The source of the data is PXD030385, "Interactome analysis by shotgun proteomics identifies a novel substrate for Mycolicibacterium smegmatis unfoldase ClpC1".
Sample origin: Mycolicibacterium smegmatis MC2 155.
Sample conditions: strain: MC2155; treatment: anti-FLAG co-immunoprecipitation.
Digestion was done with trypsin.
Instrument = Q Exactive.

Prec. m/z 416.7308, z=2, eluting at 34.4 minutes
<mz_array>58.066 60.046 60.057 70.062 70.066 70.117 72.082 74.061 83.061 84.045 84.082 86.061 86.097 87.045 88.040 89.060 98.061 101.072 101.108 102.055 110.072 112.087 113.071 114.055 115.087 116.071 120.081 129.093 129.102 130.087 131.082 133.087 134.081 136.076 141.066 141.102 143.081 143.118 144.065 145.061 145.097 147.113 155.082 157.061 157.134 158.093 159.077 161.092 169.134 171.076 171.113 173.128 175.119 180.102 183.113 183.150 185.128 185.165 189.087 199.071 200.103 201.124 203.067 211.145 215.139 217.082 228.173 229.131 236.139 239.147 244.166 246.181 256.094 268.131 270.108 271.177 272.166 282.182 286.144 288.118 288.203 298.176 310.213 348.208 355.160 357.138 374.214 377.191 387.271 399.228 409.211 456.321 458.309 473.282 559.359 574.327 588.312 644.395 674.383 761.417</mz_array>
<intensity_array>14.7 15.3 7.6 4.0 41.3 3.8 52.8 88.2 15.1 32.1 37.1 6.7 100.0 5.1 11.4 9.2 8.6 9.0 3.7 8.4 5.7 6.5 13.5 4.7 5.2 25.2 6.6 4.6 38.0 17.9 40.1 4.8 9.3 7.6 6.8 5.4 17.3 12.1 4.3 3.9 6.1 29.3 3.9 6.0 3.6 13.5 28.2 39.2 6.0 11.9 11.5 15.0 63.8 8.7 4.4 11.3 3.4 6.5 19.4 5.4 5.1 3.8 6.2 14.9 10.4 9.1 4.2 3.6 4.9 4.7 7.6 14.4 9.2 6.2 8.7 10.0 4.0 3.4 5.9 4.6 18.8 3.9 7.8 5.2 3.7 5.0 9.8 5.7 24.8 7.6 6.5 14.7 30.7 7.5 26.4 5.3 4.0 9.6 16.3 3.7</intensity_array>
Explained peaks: imm S (60.046) | imm V (72.082) | imm T (74.061) | imm L/I (86.097) | imm D (88.040) | imm R-NH3 (112.087) | a2 (131.082) | b2-H2O (141.066) | y1-NH3 (158.093) | b2 (159.077) | y1 (175.119) | b3-H2O (256.094) | internal DTA-H2O (270.108) | y2-NH3 (271.177) | internal DTA (288.118) | y2 (288.203) | b4-H2O (357.138) | y3 (387.271) | y4 (458.309) | y5 (559.359) | y6 (674.383) | y7 (761.417)
Proposed sequence: ASDTAVIR
Estimated probability: 99%
Close rivals: n/a
PTMs: none; Precursor error: +2.4 ppm; Matched intensity: 43%; Bond coverage: 7 of 7; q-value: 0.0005; Taxon: Mycolicibacterium smegmatis; Measured neutral mass: 831.447 Da